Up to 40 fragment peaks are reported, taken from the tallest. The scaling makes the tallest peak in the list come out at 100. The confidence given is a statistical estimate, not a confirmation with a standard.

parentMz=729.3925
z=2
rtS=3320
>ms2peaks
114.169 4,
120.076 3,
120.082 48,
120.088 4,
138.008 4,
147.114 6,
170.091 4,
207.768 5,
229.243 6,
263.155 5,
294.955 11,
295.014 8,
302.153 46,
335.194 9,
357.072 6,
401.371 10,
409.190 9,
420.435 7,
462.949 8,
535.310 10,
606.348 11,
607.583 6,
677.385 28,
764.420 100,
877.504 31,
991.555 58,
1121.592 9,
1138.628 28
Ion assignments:
m/z 120.082: imm F
m/z 147.114: y1
m/z 302.153: b3-H2O
m/z 335.194: y3
m/z 409.190: int. FFN
m/z 535.310: y5
m/z 606.348: y6
m/z 677.385: y7
m/z 764.420: y8
m/z 877.504: y9
m/z 991.555: y10
m/z 1121.592: y11-NH3
m/z 1138.628: y11
Best candidate: ATFFNISAASLTSK
Confidence: confident
PTMs: none
Calculated mass: 1456.7562 Da
Explained intensity: 81%
Protein match: Spastin (SPAST, Q9UBP0)
Protein positions: 401-414
Neutral mass: 1456.770 Da

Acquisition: In terms of species, the sample is from Homo sapiens. MS2 fragmentation method: HCD.